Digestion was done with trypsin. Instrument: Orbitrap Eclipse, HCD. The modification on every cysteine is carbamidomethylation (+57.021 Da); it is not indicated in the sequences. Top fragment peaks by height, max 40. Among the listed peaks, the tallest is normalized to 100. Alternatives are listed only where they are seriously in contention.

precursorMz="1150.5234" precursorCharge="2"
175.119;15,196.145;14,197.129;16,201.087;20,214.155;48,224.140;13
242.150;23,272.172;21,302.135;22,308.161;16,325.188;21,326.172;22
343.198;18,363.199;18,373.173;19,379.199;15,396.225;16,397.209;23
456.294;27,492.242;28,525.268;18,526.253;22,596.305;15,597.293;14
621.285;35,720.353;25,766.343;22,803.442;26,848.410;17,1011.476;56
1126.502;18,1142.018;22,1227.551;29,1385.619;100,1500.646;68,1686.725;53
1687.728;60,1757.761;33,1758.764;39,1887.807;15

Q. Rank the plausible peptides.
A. QITAEAWDGTTDYQVEETSR, 99%

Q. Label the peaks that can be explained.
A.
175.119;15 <y1>,196.145;14 <?>,197.129;16 <?>,201.087;20 <internal-AE>,214.155;48 <a2>,224.140;13 <b2-H2O>
242.150;23 <b2>,272.172;21 <?>,302.135;22 <internal-TAE>,308.161;16 <?>,325.188;21 <b3-H2O>,326.172;22 <b3-NH3>
343.198;18 <b3>,363.199;18 <y3>,373.173;19 <internal-TAEA>,379.199;15 <?>,396.225;16 <b4-H2O>,397.209;23 <b4-NH3>
456.294;27 <?>,492.242;28 <y4>,525.268;18 <b5-H2O>,526.253;22 <b5-NH3>,596.305;15 <b6-H2O>,597.293;14 <b6-NH3>
621.285;35 <y5>,720.353;25 <y6>,766.343;22 <?>,803.442;26 <?>,848.410;17 <y7>,1011.476;56 <y8>
1126.502;18 <y9>,1142.018;22 <p-NH3^2+>,1227.551;29 <y10>,1385.619;100 <y12>,1500.646;68 <y13>,1686.725;53 <y14>
1687.728;60 <y14 iso1>,1757.761;33 <y15>,1758.764;39 <y15 iso1>,1887.807;15 <?>

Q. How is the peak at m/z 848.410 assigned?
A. m/z 848.410 is y7: the last 7 residues (QVEETSR), charge 1+.

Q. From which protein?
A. Putative HIV Tat-specific factor 1 like protein (H671_xg20250, A0A061HUR0), residues 346 to 365 (not unique: other genes encoding it, 3).